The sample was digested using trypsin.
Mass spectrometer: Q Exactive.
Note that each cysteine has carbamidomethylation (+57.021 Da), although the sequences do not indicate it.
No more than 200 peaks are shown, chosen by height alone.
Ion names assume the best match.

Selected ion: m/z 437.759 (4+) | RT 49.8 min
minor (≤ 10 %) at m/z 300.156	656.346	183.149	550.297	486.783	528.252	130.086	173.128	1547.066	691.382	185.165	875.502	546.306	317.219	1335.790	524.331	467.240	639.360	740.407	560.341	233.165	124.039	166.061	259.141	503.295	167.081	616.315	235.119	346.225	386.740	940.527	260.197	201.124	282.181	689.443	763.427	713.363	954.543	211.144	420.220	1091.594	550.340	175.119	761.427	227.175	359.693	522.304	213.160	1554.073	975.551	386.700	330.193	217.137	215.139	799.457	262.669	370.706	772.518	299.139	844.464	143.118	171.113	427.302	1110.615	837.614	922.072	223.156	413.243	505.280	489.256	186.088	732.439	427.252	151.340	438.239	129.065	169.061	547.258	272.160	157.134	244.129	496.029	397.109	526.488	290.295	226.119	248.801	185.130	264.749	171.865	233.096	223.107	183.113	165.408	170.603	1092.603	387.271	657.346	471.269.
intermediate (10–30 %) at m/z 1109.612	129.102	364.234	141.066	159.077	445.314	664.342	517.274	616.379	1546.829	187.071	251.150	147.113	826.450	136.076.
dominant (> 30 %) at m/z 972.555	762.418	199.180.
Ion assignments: 129.10 (y1-H2O); 130.09 (y1-NH3); 143.12 (int. IG-CO); 147.11 (y1); 157.13 (int. IA-CO); 159.08 (int. GE-CO); 169.06 (int. GE-H2O); 171.11 (int. IG); 183.15 (int. PI-CO); 185.13 (int. IA); 187.07 (int. GE); 199.18 (a2); 211.14 (int. PI); 223.16 (int. IH-CO); 227.18 (b2); 235.12 (int. HP); 244.13 (int. DK); 251.15 (int. IH); 260.20 (y2); 272.16 (y5-NH3²⁺); 282.18 (int. PIA); 300.16 (int. IGE); 317.22 (y3); 364.23 (int. LIH); 413.24 (b4); 427.30 (y4-H2O); 445.31 (y4); 486.78 (y9²⁺); 528.25 (int. PIAMD); 546.31 (y10-H2O²⁺); 560.34 (y5); 656.35 (int. PIAMDK); 657.35 (int. PIAMDK 13C); 691.38 (y6); 761.43 (y14²⁺); 762.42 (y7); 763.43 (y7 13C); 875.50 (y8); 954.54 (y9-H2O); 972.56 (y9); 1109.61 (y10); 1110.62 (y10 13C); 1335.79 (y12)
Possible peptides:
- IIGELIHPIAMDKGLK [99%]
Modified residues: none; Calculated mass: 1747.0066 Da; Explained intensity: 60%; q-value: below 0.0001; Order not fixed by the main ion series: G3-E4
Another precursor seems to contribute: EMLSLTDHLVR/3 at m/z 438.57, with 175.12 (y1); 387.27 (y3); 524.33 (y4); 639.36 (y5); 740.41 (y6); 940.53 (y8)